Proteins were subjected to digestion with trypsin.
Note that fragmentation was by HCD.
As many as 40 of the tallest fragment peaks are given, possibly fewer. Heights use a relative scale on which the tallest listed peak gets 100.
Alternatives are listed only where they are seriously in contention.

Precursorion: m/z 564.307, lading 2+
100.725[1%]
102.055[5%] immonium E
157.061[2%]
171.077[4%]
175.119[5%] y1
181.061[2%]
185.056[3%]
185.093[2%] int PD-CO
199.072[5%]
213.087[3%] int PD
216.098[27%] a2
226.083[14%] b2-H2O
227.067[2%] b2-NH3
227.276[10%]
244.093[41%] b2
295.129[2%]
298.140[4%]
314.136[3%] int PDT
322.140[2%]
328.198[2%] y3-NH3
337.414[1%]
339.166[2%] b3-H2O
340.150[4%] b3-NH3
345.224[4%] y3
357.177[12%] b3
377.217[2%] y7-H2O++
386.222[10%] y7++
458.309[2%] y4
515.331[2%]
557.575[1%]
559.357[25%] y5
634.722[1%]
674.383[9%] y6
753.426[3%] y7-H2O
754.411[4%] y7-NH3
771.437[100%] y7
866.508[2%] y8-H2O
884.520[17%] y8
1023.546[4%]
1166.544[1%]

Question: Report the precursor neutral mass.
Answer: It comes to 1126.599 Da, via (m/z − 1.00728) × 2.

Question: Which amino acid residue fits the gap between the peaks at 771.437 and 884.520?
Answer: The residue mass of leucine or isoleucine (L/I) is 113.084, which matches the gap of 113.083.

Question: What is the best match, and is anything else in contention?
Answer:
* NELPDTLGLR [99%]

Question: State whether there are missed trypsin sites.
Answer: Zero missed sites.

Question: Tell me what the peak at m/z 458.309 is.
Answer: The signal at m/z 458.309 is annotated y4: the last 4 residues (LGLR), charge 1+.

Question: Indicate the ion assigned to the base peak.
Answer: m/z 771.437 is due to y7, that is, the last 7 residues (PDTLGLR), charge 1+.

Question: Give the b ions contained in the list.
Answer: b2 and b3.